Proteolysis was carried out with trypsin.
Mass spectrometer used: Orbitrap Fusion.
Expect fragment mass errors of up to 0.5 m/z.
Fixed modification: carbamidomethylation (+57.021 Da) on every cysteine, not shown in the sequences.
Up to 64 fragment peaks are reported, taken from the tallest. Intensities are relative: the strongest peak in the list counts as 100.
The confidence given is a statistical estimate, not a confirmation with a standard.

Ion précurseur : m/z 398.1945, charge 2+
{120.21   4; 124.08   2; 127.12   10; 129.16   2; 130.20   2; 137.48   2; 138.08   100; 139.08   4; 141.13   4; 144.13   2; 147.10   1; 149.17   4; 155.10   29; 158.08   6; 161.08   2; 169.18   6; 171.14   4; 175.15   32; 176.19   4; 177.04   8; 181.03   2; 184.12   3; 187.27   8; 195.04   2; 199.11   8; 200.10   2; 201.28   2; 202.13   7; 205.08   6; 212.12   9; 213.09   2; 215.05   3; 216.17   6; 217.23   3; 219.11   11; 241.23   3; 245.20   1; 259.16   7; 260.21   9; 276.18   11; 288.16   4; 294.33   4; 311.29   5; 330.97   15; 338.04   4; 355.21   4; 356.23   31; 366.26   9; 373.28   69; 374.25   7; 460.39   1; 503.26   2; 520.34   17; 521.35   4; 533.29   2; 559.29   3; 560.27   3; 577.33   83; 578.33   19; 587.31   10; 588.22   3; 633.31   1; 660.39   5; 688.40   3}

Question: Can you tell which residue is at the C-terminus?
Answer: Arginine, R.

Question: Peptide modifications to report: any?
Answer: Yes, the peptide has oxidation on M2.

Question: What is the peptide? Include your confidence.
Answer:
* AM(+15.99)GFPTR, 99%

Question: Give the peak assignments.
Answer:
577.33 y5
373.28 y3
175.15 y1
356.23 y3-NH3
578.33 y5 isotope
520.34 y4
219.11 b2
276.18 b3 or y2
374.25 y3 isotope
521.35 y4 isotope
355.21 y3-H2O
120.21 immonium F
559.29 y5-H2O

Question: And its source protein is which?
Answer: Citrate synthase (gltA, A0R417), residues 379 to 385.

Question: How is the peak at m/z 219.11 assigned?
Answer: Peak at m/z 219.11, assigned b2: the first 2 residues (AM), charge 1+.

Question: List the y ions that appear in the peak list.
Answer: y1, y3, y4 and y5.